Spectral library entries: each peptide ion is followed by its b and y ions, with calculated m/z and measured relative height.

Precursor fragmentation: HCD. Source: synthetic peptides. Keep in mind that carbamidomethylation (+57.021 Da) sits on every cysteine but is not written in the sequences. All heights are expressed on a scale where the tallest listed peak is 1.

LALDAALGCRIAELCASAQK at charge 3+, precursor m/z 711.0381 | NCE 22
732.36 1.00 (y13²⁺); 973.99 0.70 (y18²⁺); 185.13 0.60 (b2); 917.45 0.50 (y17²⁺); 824.42 0.45 (y15²⁺);
788.90 0.43 (y14²⁺); 859.94 0.31 (y16²⁺); 555.31 0.26 (b6); 1009.51 0.20 (y19²⁺); 668.40 0.20 (b7);
298.21 0.18 (b3); 677.86 0.17 (b13²⁺); 664.31 0.16 (y6); 484.28 0.15 (b5); 413.24 0.15 (b4);
906.43 0.15 (y8); 703.85 0.14 (y12²⁺); 577.82 0.13 (b11²⁺); 777.39 0.13 (y7); 521.28 0.11 (b10²⁺);
613.34 0.11 (b12²⁺); 147.11 0.10 (y1); 433.24 0.10 (y4); 977.47 0.09 (y9); 504.28 0.06 (y5);
346.21 0.04 (y3)

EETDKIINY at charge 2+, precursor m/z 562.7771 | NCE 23
296.12 1.00 (y2); 182.08 0.84 (y1); 866.46 0.57 (y7); 829.43 0.40 (b7); 259.09 0.28 (b2);
943.47 0.24 (b8); 765.41 0.19 (y6); 716.35 0.15 (b6); 409.21 0.13 (y3); 650.39 0.07 (y5);
433.73 0.07 (y7²⁺); 472.24 0.06 (b8²⁺); 603.26 0.03 (b5); 360.14 0.03 (b3); 522.29 0.02 (y4);
475.17 0.02 (b4)

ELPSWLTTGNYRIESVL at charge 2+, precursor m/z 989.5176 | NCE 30
1252.65 1.00 (y11); 1365.74 0.51 (y12); 1151.61 0.44 (y10); 1050.56 0.44 (y9); 868.45 0.29 (y15²⁺);
243.13 0.18 (b2); 613.30 0.15 (b5); 1551.82 0.11 (y13); 716.43 0.11 (y6); 726.38 0.10 (b6);
709.86 0.09 (b12²⁺); 879.49 0.09 (y7); 993.54 0.09 (y8); 231.17 0.06 (y2); 1638.85 0.06 (y14);
427.22 0.05 (b4); 1418.71 0.05 (b12); 1735.90 0.05 (y15); 132.10 0.03 (y1); 340.19 0.03 (b3);
318.20 0.03 (y3); 776.41 0.02 (y13²⁺); 447.24 0.02 (y4); 925.00 0.02 (y16²⁺); 827.43 0.02 (b7)

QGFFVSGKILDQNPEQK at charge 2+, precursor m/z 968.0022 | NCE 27
501.27 1.00 (y4); 1356.71 0.97 (y12); 743.37 0.65 (y6); 333.16 0.60 (b3); 971.48 0.53 (y8);
858.40 0.44 (y7); 1269.68 0.42 (y11); 1084.56 0.38 (y9); 275.17 0.29 (y2); 480.22 0.28 (b4);
1192.64 0.25 (b11); 1455.78 0.24 (y13); 615.31 0.22 (y5); 801.93 0.20 (y14²⁺); 1434.74 0.20 (b13);
579.29 0.16 (b5); 964.53 0.16 (b9); 1077.61 0.16 (b10); 875.46 0.15 (y15²⁺); 186.09 0.13 (b2);
1602.85 0.13 (y14); 678.86 0.13 (y12²⁺); 1212.66 0.12 (y10); 903.97 0.10 (y16²⁺); 728.39 0.10 (y13²⁺);
851.44 0.10 (b8); 1320.69 0.07 (b12); 1660.83 0.07 (b15); 894.95 0.06 (b16²⁺); 666.32 0.06 (b6);
147.11 0.06 (y1); 404.21 0.06 (y3); 830.92 0.02 (b15²⁺); 635.34 0.02 (y11²⁺)

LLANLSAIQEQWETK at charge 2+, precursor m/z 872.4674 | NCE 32
1219.60 1.00 (y10); 227.18 0.79 (b2); 948.44 0.48 (y7); 563.28 0.47 (y4); 1132.56 0.44 (y9);
1061.53 0.43 (y8); 412.26 0.37 (b4); 820.38 0.31 (y6); 248.16 0.29 (y2); 691.34 0.25 (y5);
298.21 0.23 (b3); 1332.68 0.21 (y11); 1517.76 0.17 (y13); 1446.72 0.17 (y12); 525.34 0.15 (b5);
147.11 0.14 (y1); 377.20 0.14 (y3)

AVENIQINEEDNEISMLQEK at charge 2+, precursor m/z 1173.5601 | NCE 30
735.37 1.00 (y6); 527.28 0.65 (b5); 414.20 0.56 (b4); 517.30 0.38 (y4); 171.11 0.36 (b2);
1578.70 0.32 (y13); 648.34 0.30 (y5); 404.21 0.26 (y3); 848.45 0.24 (y7); 1206.57 0.21 (y10);
1335.61 0.21 (y11); 300.16 0.18 (b3); 276.16 0.18 (y2); 1091.54 0.17 (y9); 655.34 0.15 (b6);
1464.65 0.13 (y12); 1691.78 0.13 (y14); 768.43 0.12 (b7); 977.50 0.09 (y8); 1819.84 0.04 (y15);
147.11 0.03 (y1)

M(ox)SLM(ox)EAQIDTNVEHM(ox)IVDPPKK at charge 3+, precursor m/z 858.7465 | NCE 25
469.31 1.00 (y4); 1053.46 0.65 (b18²⁺); 1040.52 0.25 (y18²⁺); 1114.04 0.24 (y19²⁺); 976.00 0.23 (y17²⁺);
940.48 0.19 (y16²⁺); 1170.58 0.15 (y20²⁺); 348.16 0.15 (b3); 876.45 0.06 (y15²⁺); 624.24 0.06 (b5);
819.91 0.06 (y14²⁺); 495.19 0.06 (b4); 235.07 0.06 (b2); 762.40 0.05 (y13²⁺); 695.27 0.04 (b6);
540.80 0.04 (y9²⁺)

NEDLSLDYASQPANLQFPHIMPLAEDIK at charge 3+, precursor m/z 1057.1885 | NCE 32
359.12 1.00 (b3); 244.09 0.86 (b2); 967.51 0.80 (y17²⁺); 785.44 0.70 (y7); 1263.68 0.65 (y11);
260.20 0.48 (y2); 916.48 0.46 (y8); 472.20 0.29 (b4); 147.11 0.21 (y1); 1410.74 0.19 (y12);
1110.58 0.19 (y20²⁺); 559.24 0.17 (b5); 575.30 0.15 (y5); 1029.56 0.14 (y9); 1192.11 0.14 (y21²⁺);
1934.02 0.14 (y17); 1249.62 0.13 (y22²⁺); 1075.06 0.13 (y19²⁺); 504.27 0.12 (y4); 375.22 0.11 (y3);
1349.68 0.09 (y24²⁺); 1166.62 0.08 (y10); 1538.80 0.08 (y13); 787.35 0.07 (b7); 883.47 0.06 (y15²⁺);
918.99 0.06 (y16²⁺); 1306.16 0.06 (y23²⁺)

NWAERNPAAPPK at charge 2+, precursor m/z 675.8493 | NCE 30
1010.48 1.00 (b9); 341.22 0.92 (y3); 244.17 0.18 (y2); 939.44 0.11 (b8); 412.26 0.07 (y4);
470.23 0.06 (b8²⁺); 1050.57 0.06 (y10); 771.35 0.06 (b6); 505.74 0.05 (b9²⁺); 147.11 0.04 (y1);
301.13 0.04 (b2); 554.27 0.03 (b10²⁺); 657.31 0.03 (b5); 434.71 0.02 (b7²⁺); 1107.53 0.02 (b10);
979.53 0.02 (y9); 580.35 0.02 (y6); 618.83 0.01 (y11²⁺); 372.17 0.01 (b3); 850.49 0.01 (y8);
386.18 0.01 (b6²⁺); 868.41 0.01 (b7); 602.80 0.01 (b11²⁺); 694.39 0.01 (y7); 525.79 0.01 (y10²⁺)

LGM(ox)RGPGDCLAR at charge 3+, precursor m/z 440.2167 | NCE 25
603.28 1.00 (y11²⁺); 574.77 0.22 (y10²⁺); 519.27 0.09 (y4); 359.24 0.05 (y3); 501.25 0.05 (y9²⁺);
171.11 0.05 (b2); 691.32 0.04 (y6); 246.16 0.04 (y2); 400.69 0.04 (b8²⁺); 634.30 0.03 (y5);
394.69 0.03 (y7²⁺); 531.27 0.02 (b5); 175.12 0.02 (y1); 260.14 0.02 (y4²⁺); 480.70 0.01 (b9²⁺);
266.14 0.01 (b5²⁺); 800.37 0.01 (b8); 788.37 0.01 (y7); 845.39 0.01 (y8); 685.35 0.01 (b7);
343.18 0.01 (b7²⁺); 317.65 0.01 (y5²⁺); 237.63 0.01 (b4²⁺); 314.67 0.01 (b6²⁺); 474.25 0.01 (b4);
423.20 0.01 (y8²⁺); 960.40 0.01 (b9); 318.15 0.01 (b3); 537.25 0.01 (b10²⁺); 180.12 0.01 (y3²⁺);
572.77 0.01 (b11²⁺)

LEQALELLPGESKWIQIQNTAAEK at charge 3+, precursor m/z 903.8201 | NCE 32
900.47 1.00 (y16²⁺); 243.13 0.38 (b2); 1002.52 0.30 (y9); 442.23 0.30 (b4); 957.01 0.29 (y17²⁺);
555.31 0.24 (b5); 761.38 0.24 (y7); 371.19 0.22 (b3); 1115.61 0.22 (y10); 874.46 0.22 (y8);
1301.68 0.19 (y11); 633.32 0.18 (y6); 347.19 0.16 (y3); 684.36 0.13 (b6); 1078.07 0.13 (y19²⁺);
418.23 0.12 (y4); 519.28 0.12 (y5); 797.44 0.11 (b7); 1799.93 0.10 (y16); 276.16 0.10 (y2);
147.11 0.09 (y1); 1013.55 0.06 (y18²⁺); 758.91 0.04 (y13²⁺); 1516.81 0.04 (y13); 715.39 0.03 (y12²⁺);
851.94 0.03 (y15²⁺); 1429.78 0.03 (y12); 1134.62 0.03 (y20²⁺); 1702.88 0.02 (y15); 1234.16 0.02 (y22²⁺)

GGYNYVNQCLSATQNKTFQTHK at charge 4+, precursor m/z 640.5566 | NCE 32
695.86 1.00 (y12²⁺); 752.40 0.54 (y13²⁺); 832.41 0.40 (y14²⁺); 278.11 0.30 (b3); 616.82 0.25 (y10²⁺);
147.11 0.22 (y1); 652.34 0.22 (y11²⁺); 761.39 0.19 (y6); 555.22 0.16 (b5); 1003.53 0.14 (y8);
284.17 0.13 (y2); 392.16 0.11 (b4); 953.47 0.08 (y16²⁺); 566.30 0.08 (y9²⁺); 654.29 0.08 (b6);
635.98 0.07 (y16³⁺); 385.22 0.07 (y3)

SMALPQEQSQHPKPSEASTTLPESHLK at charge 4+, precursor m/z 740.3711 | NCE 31
290.12 1.00 (b3); 852.76 0.78 (y23³⁺); 710.38 0.71 (y6); 219.08 0.55 (b2); 355.70 0.16 (y6²⁺);
861.46 0.10 (y16²⁺); 923.94 0.10 (b17²⁺); 403.20 0.09 (b4); 823.47 0.09 (y7); 484.29 0.07 (y4);
890.46 0.07 (y24³⁺); 1166.08 0.07 (y21²⁺); 748.88 0.07 (y14²⁺); 1037.53 0.06 (y19²⁺); 757.35 0.05 (b7);
1496.76 0.05 (y14); 1025.56 0.04 (y9); 260.20 0.04 (y2); 1112.59 0.04 (y10); 1101.56 0.04 (y20²⁺);
1278.64 0.04 (y23²⁺); 147.11 0.03 (y1); 397.26 0.03 (y3); 613.33 0.03 (y5); 1183.63 0.03 (y11);
929.99 0.03 (y17²⁺); 731.86 0.03 (b13²⁺); 412.24 0.02 (y7²⁺); 820.41 0.02 (y22³⁺); 812.93 0.02 (y15²⁺);
780.39 0.01 (b14²⁺); 777.72 0.01 (y21³⁺); 914.13 0.01 (y25³⁺); 628.31 0.01 (b6)